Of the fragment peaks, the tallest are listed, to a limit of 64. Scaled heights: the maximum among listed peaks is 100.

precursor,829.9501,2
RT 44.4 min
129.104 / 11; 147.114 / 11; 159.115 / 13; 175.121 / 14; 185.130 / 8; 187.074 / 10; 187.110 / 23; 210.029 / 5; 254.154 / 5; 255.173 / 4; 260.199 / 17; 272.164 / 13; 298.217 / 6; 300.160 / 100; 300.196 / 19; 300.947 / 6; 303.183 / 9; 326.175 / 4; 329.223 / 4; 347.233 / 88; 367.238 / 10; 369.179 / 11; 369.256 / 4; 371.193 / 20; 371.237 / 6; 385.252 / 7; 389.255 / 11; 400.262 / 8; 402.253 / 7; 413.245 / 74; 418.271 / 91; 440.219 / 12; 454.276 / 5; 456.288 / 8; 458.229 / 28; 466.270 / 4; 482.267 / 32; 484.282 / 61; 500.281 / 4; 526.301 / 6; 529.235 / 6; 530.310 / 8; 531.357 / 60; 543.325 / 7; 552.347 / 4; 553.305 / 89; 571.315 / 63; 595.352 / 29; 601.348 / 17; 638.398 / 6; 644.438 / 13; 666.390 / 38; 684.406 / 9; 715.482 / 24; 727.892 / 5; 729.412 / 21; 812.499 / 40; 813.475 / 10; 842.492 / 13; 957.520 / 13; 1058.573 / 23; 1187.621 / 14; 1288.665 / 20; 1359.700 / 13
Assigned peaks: y1 at 175.121, y2 at 303.183, y3 at 402.253, y4 at 530.310, y5 at 601.348, y6 at 729.412, y7 at 842.492, y8 at 957.520, y9 at 1058.573, y10 at 1187.621, y11 at 1288.665, y12 at 1359.700, b2 at 187.110, b3 at 300.196, b4 at 371.237, y13-H2O++ at 727.892, b5-H2O at 454.276, a2 at 159.115
Putative peptide: SVLATETDIQAQVQR
Conf.: very strong, 99%
Modified residues: none; Theoretical neutral mass: 1657.8635 Da; Share of listed intensity explained: 18%; Cleavages seen: 13 of 14; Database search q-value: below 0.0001

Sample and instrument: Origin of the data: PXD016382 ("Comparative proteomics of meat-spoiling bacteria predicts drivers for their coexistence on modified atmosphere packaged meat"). Sample conditions: material: bacterial cells; medium: meat simulation medium; time: exponential growth phase. Digest: trypsin. MS instrument: Q Exactive HF-X | fragmentation: HCD.